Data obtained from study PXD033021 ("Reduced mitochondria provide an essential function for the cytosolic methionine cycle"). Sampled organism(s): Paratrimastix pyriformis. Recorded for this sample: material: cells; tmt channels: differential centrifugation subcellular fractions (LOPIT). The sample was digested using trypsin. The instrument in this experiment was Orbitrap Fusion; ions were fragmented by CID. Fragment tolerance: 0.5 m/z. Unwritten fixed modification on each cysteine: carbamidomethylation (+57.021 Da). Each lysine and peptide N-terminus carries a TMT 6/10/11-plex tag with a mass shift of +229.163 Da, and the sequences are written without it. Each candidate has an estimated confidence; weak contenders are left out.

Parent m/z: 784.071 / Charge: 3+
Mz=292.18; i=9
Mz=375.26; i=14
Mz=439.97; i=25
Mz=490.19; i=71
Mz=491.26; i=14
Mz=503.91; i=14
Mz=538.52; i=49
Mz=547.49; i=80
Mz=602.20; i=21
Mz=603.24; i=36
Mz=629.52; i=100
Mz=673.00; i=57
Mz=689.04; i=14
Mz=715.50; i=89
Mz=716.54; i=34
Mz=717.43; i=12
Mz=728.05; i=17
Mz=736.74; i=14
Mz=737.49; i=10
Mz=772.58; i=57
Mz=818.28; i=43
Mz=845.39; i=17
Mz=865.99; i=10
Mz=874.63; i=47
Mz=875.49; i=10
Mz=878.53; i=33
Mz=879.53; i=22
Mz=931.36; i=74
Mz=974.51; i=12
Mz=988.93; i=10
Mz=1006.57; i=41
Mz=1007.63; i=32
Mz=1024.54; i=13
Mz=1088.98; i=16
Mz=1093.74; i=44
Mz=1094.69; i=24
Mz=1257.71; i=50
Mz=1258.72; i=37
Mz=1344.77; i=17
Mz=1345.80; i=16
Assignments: 375.26: y3, 490.19: y4, 603.24: y5, 845.39: y7, 974.51: y8, 1257.71: y11, 629.52: y11 2+, 1344.77: y12, 673.00: y12 2+, 736.74: y13 2+, 602.20: b4, 715.50: b5, 878.53: b6, 439.97: b6 2+, 1006.57: b7, 503.91: b7 2+, 1093.74: b8, 547.49: b8 2+, 689.04: b11 2+, 874.63: b14 2+, 988.93: b16 2+, 1088.98: b18 2+, 728.05: y13-H2O 2+, 818.28: y14 2+ or b13 2+, 931.36: y16 2+ or b15 2+, 491.26: y4 iso1, 879.53: b6 iso1, 1007.63: b7 iso1, 1094.69: b8 iso1, 1258.72: y11 iso1, 1345.80: y12 iso1
Likeliest peptide: ATSLLYQSPDAEELLDAER [firm]
PTMs: only the fixed ones | Elemental formula: C99[13C]4H165N24[15N]O37 | Calculated monoisotopic mass: 2349.1903 Da | From protein: Sperm flagellar protein 2 (PAPYR_6105, A0ABQ8UKY8) | Organism: Paratrimastix pyriformis | Stretches of unproven order: A1-L4, P9-A11, E13-L14, A17-E18